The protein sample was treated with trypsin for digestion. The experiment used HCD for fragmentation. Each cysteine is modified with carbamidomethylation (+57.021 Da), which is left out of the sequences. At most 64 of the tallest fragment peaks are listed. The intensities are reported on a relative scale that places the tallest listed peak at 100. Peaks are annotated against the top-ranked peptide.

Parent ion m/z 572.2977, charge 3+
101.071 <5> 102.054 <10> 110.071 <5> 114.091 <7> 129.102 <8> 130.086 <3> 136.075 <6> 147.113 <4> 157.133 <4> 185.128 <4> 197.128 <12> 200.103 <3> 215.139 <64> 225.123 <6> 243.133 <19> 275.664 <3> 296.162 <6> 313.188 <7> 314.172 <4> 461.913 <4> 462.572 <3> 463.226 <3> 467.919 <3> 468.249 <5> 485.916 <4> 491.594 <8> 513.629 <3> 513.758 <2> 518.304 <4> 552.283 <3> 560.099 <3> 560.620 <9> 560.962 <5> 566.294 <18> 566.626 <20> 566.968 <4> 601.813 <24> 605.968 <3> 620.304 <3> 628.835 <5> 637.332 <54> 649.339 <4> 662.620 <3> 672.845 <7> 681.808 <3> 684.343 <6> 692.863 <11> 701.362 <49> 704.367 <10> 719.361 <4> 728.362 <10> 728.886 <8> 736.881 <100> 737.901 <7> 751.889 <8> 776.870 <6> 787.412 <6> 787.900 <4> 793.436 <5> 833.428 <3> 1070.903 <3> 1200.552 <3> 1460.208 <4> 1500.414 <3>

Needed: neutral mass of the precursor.
Computed: 1713.871 Da. Method: (m/z − 1.00728) × 3.

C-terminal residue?
Lysine, symbol K.

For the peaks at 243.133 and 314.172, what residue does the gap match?
That is a gap of 71.039, so it matches alanine (A) (residue mass 71.037).

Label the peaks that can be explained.
y1 +K = 147.113, y4 +SRQ = 518.304, y6 +GE = 704.367, y10++ = 566.294, y11++ +A = 601.813, y12++ +A = 637.332, y13++ +Q = 701.362, y14++ +A = 736.881, b2 +EL = 243.133, b3 +A = 314.172, y1-H2O = 129.102, y1-NH3 = 130.086, y14-NH3++ = 728.362, b2-H2O = 225.123, b3-H2O = 296.162, a1 = 102.054, a2 = 215.139, p-NH3+++ = 566.626, internal LA-CO = 157.133, internal LA = 185.128, internal AQ = 200.103, internal LAQ = 313.188, immonium Q = 101.071

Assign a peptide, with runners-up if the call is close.
ELAQAARAAEGESRQK [0.99]

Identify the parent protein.
Ubinuclein-1 (UBN1, Q9NPG3), residues 367 to 382.

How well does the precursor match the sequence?
The calculated value is m/z 572.2992, and the resulting error is -2.6 ppm.

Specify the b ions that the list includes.
b2 and b3.

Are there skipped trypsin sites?
2, C-terminal to R7 and R14.